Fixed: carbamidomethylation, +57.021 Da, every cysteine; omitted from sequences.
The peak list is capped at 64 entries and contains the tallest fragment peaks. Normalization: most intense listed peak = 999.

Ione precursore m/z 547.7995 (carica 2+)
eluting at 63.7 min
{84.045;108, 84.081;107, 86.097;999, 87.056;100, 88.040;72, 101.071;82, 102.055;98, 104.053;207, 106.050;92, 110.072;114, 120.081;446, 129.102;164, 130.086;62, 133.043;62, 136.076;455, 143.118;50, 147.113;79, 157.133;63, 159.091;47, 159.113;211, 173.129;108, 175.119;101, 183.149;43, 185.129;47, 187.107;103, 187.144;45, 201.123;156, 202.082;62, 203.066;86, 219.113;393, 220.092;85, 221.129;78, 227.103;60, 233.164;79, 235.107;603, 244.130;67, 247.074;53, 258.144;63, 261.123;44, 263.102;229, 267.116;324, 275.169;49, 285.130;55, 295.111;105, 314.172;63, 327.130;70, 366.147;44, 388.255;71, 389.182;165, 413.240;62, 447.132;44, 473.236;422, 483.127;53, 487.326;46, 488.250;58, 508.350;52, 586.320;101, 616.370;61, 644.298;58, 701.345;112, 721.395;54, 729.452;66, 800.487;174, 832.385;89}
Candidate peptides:
1. YMAIEVLQK (highly likely)
Modified residues: none
Precursor error: +0.3 ppm
Backbone bonds with an ion: 7 of 8
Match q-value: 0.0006
Observed mass: 1093.584 Da
Marked peaks:
ion	m/z
imm. E-H2O	84.045
imm. K-NH3	84.081
imm. L/I	86.097
imm. Q	101.071
imm. E	102.055
imm. M	104.053
y1-H2O	129.102
y1-NH3	130.086
imm. Y	136.076
y1	147.113
y2-NH3	258.144
a2	267.116
y2	275.169
b2	295.111
int. AIE	314.172
b3	366.147
y3	388.255
int. AIEV	413.240
y4	487.326
y5	616.370
y6	729.452
y7	800.487

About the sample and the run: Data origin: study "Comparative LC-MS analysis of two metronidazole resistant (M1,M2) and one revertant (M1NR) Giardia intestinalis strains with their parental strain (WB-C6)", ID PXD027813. The sample is from Giardia lamblia ATCC 50803. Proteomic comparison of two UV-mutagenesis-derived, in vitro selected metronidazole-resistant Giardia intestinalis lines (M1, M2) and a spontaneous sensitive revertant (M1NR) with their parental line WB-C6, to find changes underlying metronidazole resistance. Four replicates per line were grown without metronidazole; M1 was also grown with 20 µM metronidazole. The sample: material: trophozoite cells; medium: TYI-S-33; strain: WB-C6; genotype: parental, metronidazole sensitive. Digested with trypsin. Instrument and fragmentation method: Q Exactive Plus, HCD.